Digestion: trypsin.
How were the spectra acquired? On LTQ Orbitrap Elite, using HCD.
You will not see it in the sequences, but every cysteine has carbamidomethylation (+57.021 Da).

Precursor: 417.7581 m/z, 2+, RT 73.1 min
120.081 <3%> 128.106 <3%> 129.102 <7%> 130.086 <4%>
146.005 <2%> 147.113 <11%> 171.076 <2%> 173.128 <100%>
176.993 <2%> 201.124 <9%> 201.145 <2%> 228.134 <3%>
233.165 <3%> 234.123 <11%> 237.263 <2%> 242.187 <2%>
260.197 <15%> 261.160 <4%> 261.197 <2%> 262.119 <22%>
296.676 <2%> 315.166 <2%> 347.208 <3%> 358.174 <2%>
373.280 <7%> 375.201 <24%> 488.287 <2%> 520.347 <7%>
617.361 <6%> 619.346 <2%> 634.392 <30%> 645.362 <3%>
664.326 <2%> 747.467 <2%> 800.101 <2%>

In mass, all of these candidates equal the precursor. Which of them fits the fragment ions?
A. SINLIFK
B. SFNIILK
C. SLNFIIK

C, SLNFIIK.

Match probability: 99%
Interpreted peaks: 147.113 -> y1 +K; 260.197 -> y2 +I; 373.280 -> y3 +I; 520.347 -> y4 +F; 634.392 -> y5 +N; 747.467 -> y6 +L; 201.124 -> b2 +SL; 315.166 -> b3 +N; 129.102 -> y1-H2O; 130.086 -> y1-NH3; 242.187 -> y2-H2O; 617.361 -> y5-NH3; 173.128 -> a2; 228.134 -> internal LN; 233.165 -> internal FI-CO; 234.123 -> internal NF-CO; 261.160 -> internal FI; 262.119 -> internal NF; 375.201 -> internal LNF; 488.287 -> internal LNFI; 120.081 -> F immonium